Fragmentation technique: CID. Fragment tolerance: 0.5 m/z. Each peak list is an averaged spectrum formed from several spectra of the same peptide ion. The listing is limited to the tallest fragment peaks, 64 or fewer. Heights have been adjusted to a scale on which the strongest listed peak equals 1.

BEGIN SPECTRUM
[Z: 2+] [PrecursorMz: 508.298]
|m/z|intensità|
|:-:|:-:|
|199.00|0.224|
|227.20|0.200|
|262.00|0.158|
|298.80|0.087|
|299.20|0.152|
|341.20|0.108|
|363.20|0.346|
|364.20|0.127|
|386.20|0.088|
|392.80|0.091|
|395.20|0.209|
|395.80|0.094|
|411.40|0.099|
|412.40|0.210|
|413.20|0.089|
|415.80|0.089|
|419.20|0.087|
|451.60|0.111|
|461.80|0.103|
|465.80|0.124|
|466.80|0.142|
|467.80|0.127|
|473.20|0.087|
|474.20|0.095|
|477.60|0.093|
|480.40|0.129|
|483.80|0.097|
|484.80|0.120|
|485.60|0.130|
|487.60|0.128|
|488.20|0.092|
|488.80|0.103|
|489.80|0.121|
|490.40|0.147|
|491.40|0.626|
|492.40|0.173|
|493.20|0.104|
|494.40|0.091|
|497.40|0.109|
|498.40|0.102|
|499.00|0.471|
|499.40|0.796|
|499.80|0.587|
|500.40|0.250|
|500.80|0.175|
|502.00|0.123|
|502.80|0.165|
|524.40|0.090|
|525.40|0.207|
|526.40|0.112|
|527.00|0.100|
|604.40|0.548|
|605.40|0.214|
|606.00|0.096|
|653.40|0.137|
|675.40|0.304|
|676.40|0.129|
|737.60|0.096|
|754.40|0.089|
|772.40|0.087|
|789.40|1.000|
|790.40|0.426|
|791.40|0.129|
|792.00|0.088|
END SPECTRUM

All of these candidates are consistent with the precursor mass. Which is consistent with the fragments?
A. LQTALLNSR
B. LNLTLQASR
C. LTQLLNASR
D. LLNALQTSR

D, that is, LLNALQTSR.

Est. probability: 99%
Annotation: y3 = 363.20, y4 = 491.40, y5 = 604.40, y6 = 675.40, y7 = 789.40, b2 = 227.20, b3 = 341.20, b5 = 525.40, b6 = 653.40, b7 = 754.40, y7-NH3 = 772.40, b4-NH3 or y7^2+ = 395.20, precursor-H2O^2+ = 499.40, y4 iso1 = 492.40, y5 iso1 = 605.40, y6 iso1 = 676.40, y7 iso1 = 790.40